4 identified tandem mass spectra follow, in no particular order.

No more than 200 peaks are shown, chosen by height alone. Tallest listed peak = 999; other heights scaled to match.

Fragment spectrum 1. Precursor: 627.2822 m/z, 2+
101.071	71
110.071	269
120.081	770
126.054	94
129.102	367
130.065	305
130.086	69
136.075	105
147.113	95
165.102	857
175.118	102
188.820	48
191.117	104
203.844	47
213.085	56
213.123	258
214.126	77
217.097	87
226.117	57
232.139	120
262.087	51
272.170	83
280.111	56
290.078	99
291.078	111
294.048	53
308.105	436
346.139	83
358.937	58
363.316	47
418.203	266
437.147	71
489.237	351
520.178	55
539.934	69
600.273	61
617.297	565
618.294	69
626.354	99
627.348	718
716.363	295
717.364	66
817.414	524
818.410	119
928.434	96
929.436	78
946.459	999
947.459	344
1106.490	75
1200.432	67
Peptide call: FC(+57.02)ETVQAGEGR
Confidence: very strong
Precursor error: -0.6 ppm
Share of listed intensity explained: 58%
What each peak is: y1 175.118 | y2 232.139 | y4 418.203 | y5 489.237 | y6 617.297 | y7 716.363 | y8 817.414 | y9 946.459 | y10 1106.490 | b2 308.105 | b3 437.147 | y2-H2O 214.126 | y6-NH3 600.273 | y9-H2O 928.434 | b4-H2O 520.178 | a2 280.111 | internal-C(+57.02)E-CO 262.087 | internal-C(+57.02)E 290.078 | immonium Q 101.071 | immonium F 120.081 | y6 iso1 618.294 | y7 iso1 717.364 | y8 iso1 818.410 | y9-H2O iso1 929.436 | y9 iso1 947.459

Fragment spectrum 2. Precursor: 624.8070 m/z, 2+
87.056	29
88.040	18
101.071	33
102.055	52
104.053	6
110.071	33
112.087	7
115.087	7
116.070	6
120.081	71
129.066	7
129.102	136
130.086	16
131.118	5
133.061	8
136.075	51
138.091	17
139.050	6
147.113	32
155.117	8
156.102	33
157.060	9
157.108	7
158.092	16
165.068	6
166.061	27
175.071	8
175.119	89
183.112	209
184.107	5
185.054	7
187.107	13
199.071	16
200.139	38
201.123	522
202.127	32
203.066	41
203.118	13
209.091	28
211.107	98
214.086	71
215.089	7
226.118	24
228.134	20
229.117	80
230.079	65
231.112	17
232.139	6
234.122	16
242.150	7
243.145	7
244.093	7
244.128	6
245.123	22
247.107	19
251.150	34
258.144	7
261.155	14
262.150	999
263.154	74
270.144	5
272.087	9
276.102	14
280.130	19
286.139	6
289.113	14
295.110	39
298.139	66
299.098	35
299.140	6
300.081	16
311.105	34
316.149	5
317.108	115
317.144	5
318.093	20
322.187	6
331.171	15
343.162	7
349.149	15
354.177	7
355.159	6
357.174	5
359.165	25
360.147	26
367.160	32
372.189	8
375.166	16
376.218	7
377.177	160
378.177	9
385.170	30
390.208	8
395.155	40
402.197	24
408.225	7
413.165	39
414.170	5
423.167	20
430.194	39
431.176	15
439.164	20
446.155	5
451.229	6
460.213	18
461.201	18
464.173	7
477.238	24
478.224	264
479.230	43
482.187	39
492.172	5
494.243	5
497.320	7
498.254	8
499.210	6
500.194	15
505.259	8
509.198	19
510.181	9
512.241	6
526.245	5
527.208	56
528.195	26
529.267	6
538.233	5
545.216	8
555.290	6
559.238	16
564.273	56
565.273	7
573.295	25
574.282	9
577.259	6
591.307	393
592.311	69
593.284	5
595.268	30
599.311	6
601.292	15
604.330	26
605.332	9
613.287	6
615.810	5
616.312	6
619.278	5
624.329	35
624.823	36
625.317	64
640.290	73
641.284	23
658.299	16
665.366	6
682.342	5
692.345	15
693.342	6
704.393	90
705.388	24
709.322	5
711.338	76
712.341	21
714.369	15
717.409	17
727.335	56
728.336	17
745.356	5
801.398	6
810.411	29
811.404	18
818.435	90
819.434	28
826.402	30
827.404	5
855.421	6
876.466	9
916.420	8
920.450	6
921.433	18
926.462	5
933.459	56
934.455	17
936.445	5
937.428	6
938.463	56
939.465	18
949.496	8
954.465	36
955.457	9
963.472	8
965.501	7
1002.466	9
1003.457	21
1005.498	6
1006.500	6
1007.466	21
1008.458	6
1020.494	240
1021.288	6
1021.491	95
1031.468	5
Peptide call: EVSDNILTN(+0.98)SR
Confidence: very strong
Precursor error: +0.1 ppm
Share of listed intensity explained: 63%
What each peak is: y1 175.119 | y2 262.150 | y3 377.177 | y4 478.224 | y5 591.307 | y6 704.393 | y7 818.435 | y8 933.459 | y9 1020.494 | b2 229.117 | b3 316.149 | b4 431.176 | b5 545.216 | b6 658.299 | y1-H2O 157.108 | y1-NH3 158.092 | y2-NH3 245.123 | y3-H2O 359.165 | y3-NH3 360.147 | y4-H2O 460.213 | y4-NH3 461.201 | y5-H2O 573.295 | y5-NH3 574.282 | y9-NH3 1003.457 | b2-H2O 211.107 | b3-H2O 298.139 | b4-H2O 413.165 | b5-H2O 527.208 | b5-NH3 528.195 | b6-H2O 640.290 | a1 102.055 | a2 201.123 | internal-SD-CO 175.071 | internal-SD-H2O 185.054 | internal-VS 187.107 | internal-NI-CO 200.139 | internal-SD 203.066 | internal-NI 228.134 | internal-DN 230.079 | internal-SDN-H2O 299.098 | internal-SDN 317.108 | internal-DNI 343.162 | internal-SDNI 430.194 | immonium N 87.056 | immonium D 88.040 | immonium R-NH3 112.087 | a2 iso1 202.127 | y2 iso1 263.154 | b3-H2O iso1 299.140 | y3 iso1 378.177 | b4-H2O iso1 414.170 | y4 iso1 479.230 | y5 iso1 592.311 | b6-H2O iso1 641.284 | y6 iso1 705.388 | y7 iso1 819.434 | y8 iso1 934.455 | y9 iso1 1021.491

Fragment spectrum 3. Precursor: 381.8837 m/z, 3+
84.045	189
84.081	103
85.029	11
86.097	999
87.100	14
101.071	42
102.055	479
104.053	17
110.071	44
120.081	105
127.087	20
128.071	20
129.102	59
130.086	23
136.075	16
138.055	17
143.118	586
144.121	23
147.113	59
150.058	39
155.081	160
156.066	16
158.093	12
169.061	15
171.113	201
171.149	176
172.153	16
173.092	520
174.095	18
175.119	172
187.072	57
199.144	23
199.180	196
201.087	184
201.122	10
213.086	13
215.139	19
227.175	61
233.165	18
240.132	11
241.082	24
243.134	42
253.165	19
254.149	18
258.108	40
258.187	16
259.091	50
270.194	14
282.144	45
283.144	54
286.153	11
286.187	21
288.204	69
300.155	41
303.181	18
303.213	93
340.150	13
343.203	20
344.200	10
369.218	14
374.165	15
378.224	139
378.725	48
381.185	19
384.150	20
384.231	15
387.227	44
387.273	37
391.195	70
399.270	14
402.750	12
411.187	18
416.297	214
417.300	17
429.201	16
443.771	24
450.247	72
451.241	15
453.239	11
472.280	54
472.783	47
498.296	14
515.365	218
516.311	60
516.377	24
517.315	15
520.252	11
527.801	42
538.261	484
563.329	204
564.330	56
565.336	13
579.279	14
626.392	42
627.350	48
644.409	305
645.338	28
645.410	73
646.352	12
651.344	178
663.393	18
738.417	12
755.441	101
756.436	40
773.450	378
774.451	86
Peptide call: AEGLQ(+0.98)EVIRK
Confidence: very strong
Precursor error: -0.2 ppm
Share of listed intensity explained: 67%
What each peak is: y1 147.113 | y2 303.213 | y3 416.297 | y4 515.365 | y4²⁺ 258.187 | y5 644.409 | y6 773.450 | y6²⁺ 387.227 | y7²⁺ 443.771 | y8²⁺ 472.280 | b2 201.087 | b3 258.108 | y1-H2O 129.102 | y1-NH3 130.086 | y2-NH3 286.187 | y3-NH3 399.270 | y5-H2O 626.392 | y6-H2O 755.441 | y6-H2O²⁺ 378.224 | y9-H2O²⁺ 527.801 | a2 173.092 | internal-GL-CO 143.118 | internal-EG-H2O 169.061 | internal-GL 171.113 | internal-EG 187.072 | internal-LQ(+0.98)-CO 215.139 | internal-Q(+0.98)E-H2O 241.082 | internal-LQ(+0.98) 243.134 | internal-Q(+0.98)E 259.091 | internal-IR 270.194 | internal-EGL-H2O 282.144 | internal-EGL 300.155 | internal-EGLQ(+0.98) 429.201 | internal-EVIR 498.296 | immonium E-H2O 84.045 | immonium K-NH3 84.081 | immonium L/I 86.097 | immonium E 102.055 | immonium L/I iso1 87.100 | internal-GL-CO iso1 144.121 | a2 iso1 174.095 | y6-H2O²⁺ iso1 378.725 | y3 iso1 417.300 | y8²⁺ iso1 472.783 | y4 iso1 516.377 | y5 iso1 645.410 | y6-H2O iso1 756.436 | y6 iso1 774.451

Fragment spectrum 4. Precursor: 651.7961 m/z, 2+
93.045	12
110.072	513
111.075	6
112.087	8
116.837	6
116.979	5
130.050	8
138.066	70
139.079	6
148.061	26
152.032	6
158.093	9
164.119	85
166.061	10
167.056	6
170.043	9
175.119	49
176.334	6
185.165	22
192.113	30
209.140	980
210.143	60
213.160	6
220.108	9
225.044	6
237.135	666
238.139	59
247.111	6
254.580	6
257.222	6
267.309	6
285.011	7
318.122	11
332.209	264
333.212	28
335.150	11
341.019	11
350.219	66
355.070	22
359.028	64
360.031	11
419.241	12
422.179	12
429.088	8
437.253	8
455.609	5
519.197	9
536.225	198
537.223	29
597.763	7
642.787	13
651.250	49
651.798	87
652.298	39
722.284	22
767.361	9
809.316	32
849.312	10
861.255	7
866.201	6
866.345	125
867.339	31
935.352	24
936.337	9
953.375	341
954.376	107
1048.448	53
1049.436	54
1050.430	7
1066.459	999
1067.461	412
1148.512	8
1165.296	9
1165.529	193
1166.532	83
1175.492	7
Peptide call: HVLSGSADNSC(+57.02)R
Confidence: very strong
Precursor error: -0.5 ppm
Share of listed intensity explained: 91%
Protein: Eukaryotic translation initiation factor 3 subunit I (eif3i, Q5EBE8)
Location: 66-77
Taxon: Xenopus tropicalis
What each peak is: y1 175.119 | y2 335.150 | y3 422.179 | y4 536.225 | y6 722.284 | y7 809.316 | y8 866.345 | y9 953.375 | y10 1066.459 | y11 1165.529 | b2 237.135 | b3 350.219 | b4 437.253 | y1-NH3 158.093 | y2-NH3 318.122 | y4-NH3 519.197 | y8-NH3 849.312 | y10-H2O 1048.448 | y10-NH3 1049.436 | b3-H2O 332.209 | b4-H2O 419.241 | a2 209.140 | prec-H2O²⁺ 642.787 | prec²⁺ 651.798 | internal-VL-CO 185.165 | internal-VL 213.160 | immonium H 110.072 | immonium R-NH3 112.087 | immonium H iso1 111.075 | a2 iso1 210.143 | b2 iso1 238.139 | b3-H2O iso1 333.212 | y4 iso1 537.223 | prec²⁺ iso1 652.298 | y8 iso1 867.339 | y9 iso1 954.376 | y10-NH3 iso1 1050.430 | y10 iso1 1067.461 | y11 iso1 1166.532

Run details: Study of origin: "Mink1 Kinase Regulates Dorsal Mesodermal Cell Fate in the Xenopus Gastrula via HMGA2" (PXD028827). The sample was obtained from Xenopus tropicalis. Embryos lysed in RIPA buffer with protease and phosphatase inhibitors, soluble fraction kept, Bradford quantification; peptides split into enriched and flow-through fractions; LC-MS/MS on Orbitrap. The spectra were recorded on LTQ Orbitrap Elite.